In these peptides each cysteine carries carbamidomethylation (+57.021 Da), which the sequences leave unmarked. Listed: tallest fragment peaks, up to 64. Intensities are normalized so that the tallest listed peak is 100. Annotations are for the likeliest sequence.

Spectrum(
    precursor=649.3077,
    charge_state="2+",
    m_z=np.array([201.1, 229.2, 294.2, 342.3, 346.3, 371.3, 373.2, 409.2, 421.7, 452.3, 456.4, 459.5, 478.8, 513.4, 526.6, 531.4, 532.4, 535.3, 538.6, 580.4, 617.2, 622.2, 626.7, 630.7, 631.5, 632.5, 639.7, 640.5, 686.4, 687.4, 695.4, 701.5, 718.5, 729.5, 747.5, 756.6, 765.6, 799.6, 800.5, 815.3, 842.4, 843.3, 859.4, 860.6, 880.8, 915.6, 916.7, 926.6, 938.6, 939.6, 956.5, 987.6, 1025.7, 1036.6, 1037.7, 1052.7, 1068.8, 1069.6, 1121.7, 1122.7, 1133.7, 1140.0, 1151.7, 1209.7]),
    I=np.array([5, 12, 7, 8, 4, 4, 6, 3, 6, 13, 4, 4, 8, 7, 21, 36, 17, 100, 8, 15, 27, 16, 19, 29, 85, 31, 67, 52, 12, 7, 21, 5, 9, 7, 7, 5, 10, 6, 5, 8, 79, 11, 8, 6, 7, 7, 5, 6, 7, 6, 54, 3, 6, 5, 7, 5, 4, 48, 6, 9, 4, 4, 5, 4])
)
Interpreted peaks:
- y2 +FK, 294.2
- y4 +GT, 452.3
- y5 +Q, 580.4
- y6 +D, 695.4
- y7 +M(+15.99), 842.4
- y8 +N, 956.5
- y8^2, 478.8
- y9 +L, 1069.6
- y9^2, 535.3
- b2 +VE, 229.2
- b3 +L, 342.3
- b4 +N, 456.4
- b6 +M(+15.99)D, 718.5
- b10, 1151.7
- y9-H2O^2, 526.6
- b9-NH3, 987.6
- b10-H2O, 1133.7
- prec-H2O^2, 640.5
- y7 M+1, 843.3
Peptide: VELNM(+15.99)DQGTFK
ID confidence: very strong
Modifications: oxidation on M5; Calculated monoisotopic mass: 1296.6020 Da; Precursor error: -0.9 ppm; Backbone bonds with an ion: 8 of 10; Protein: Transcription termination/antitermination protein NusA (nusA, A0A0H3K8E2); Location: 48-58; Species: Staphylococcus aureus; Residues whose order the peaks leave open: V1-E2, G8-T9

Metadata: The sample material stems from Staphylococcus aureus subsp. aureus str. Newman. Sample conditions: strain: Newman; material: cells; medium: chemically defined medium without methionine; treatment: methionine addition after methionine deprivation; dose: 10 mM methionine. Digestion was done with trypsin. MS2 resolution: low (0.5 m/z tolerance).